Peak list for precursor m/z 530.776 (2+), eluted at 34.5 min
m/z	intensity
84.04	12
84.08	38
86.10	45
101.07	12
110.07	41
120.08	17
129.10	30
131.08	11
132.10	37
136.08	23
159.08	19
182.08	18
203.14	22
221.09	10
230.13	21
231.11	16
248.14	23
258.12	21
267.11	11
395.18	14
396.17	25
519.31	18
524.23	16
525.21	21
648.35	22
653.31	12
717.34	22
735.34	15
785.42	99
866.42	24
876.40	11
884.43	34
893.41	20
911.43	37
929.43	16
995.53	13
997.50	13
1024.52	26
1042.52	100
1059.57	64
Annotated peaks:
* 132.10 = y1 +L
* 203.14 = y2 +A
* 519.31 = y5 +KTS
* 648.35 = y6 +E
* 785.42 = y7 +H
* 929.43 = b8
* 258.12 = b2-18
* 395.18 = b3-18
* 396.17 = b3-17
* 524.23 = b4-18
* 525.21 = b4-17
* 653.31 = b5-17
* 911.43 = b8-18
* 101.07 = a1
* 248.14 = a2
* 131.08 = SA-28 internal
* 159.08 = SA internal
* 267.11 = HE internal
* 84.04 = imm(E-18)
* 84.08 = imm(K-17)
* 86.10 = imm(L/I)
* 110.07 = imm(H)
* 120.08 = imm(F)
Candidate: QFHEKTSAL
Estimated probability: 99%
Chemical formula: C47H73N13O15 | Calculated monoisotopic mass: 1059.5349 Da | Bonds covered: 5 of 8 | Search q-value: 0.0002 | From protein: Nesprin-2 (SYNE2, Q8WXH0) | Location: 2947-2955 | Order not shown by the fragments: Q1-F2, K5-S7

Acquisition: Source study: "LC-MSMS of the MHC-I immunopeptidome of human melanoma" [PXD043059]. Organism(s): Homo sapiens. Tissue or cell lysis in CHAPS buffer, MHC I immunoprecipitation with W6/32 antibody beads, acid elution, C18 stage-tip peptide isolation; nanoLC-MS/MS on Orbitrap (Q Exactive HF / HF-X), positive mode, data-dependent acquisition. Recorded for this sample: extract: MHC class I immunoprecipitated peptides. Measurement was carried out with no protease digestion.